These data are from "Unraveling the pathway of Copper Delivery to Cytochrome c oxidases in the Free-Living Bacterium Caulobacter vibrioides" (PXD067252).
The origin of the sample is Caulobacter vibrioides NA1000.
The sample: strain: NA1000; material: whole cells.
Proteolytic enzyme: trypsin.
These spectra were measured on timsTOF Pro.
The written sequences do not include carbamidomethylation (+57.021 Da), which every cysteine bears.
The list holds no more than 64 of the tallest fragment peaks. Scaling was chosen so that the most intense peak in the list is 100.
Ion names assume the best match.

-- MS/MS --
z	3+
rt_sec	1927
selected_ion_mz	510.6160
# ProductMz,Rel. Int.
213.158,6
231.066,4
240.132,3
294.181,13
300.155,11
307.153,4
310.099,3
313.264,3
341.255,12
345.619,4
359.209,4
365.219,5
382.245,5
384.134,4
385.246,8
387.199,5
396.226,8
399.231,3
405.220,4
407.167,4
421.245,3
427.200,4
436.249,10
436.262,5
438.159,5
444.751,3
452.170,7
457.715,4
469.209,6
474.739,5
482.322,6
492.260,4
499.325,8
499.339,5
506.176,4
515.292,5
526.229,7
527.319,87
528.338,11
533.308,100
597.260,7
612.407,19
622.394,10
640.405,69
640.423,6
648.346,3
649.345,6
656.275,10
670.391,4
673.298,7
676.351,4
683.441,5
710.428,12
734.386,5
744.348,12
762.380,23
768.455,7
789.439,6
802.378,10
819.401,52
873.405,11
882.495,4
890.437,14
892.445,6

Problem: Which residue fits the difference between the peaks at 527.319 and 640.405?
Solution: Observed difference: 113.086. Matching residue: leucine or isoleucine (L/I). Residue mass: 113.084.

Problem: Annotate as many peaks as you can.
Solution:
  294.181 y2
  300.155 internal LAD
  313.264 a3
  341.255 b3
  365.219 y3
  499.325 a5
  527.319 b5
  533.308 y5
  612.407 a6
  622.394 b6-H2O
  640.405 b6
  762.380 y7
  768.455 b8
  802.378 y8-NH3
  819.401 y8
  873.405 y9-NH3
  882.495 b9
  890.437 y9

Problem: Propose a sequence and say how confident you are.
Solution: KVLADIAGNDPAAFK (99%)

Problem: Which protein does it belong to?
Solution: Large ribosomal subunit protein bL20 (rplT, B8H308), residues 93 to 107.